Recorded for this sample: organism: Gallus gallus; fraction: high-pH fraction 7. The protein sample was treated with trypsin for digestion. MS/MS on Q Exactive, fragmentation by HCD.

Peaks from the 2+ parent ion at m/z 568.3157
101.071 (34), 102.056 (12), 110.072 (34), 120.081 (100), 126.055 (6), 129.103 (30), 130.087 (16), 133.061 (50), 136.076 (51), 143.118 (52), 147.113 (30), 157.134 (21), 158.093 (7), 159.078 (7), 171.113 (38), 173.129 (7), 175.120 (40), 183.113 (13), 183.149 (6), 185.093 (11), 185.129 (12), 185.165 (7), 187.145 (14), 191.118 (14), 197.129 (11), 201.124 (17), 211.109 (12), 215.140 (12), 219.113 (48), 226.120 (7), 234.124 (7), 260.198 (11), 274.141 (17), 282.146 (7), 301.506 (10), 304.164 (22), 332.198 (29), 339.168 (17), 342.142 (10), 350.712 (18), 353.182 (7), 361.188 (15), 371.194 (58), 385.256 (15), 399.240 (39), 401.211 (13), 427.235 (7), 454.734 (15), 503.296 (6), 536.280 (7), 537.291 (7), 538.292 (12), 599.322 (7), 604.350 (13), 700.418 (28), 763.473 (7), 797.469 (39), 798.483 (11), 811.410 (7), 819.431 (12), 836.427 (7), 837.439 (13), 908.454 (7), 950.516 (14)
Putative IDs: {"(-17.03)-QVQPPFAPLR": "98%"}
Elemental formula: C54H82N14O13; Calculated mass: 1134.6186 Da; Intensity explained: 29%; Protein: TATA-box binding protein associated factor, RNA polymerase I subunit C (TAF1C, A0A8V0XY31); Residues: 44-53; Protein's organism: Gallus gallus; Observed mass: 1134.617 Da
Marked peaks: Q immonium 101.071; F immonium 120.081; y1-NH3 158.093; y1 175.120; a2 183.113; b2 211.109; b3 339.168; y6++ 350.712; y3 385.256; y7++ 399.240; y6 700.418; y7 797.469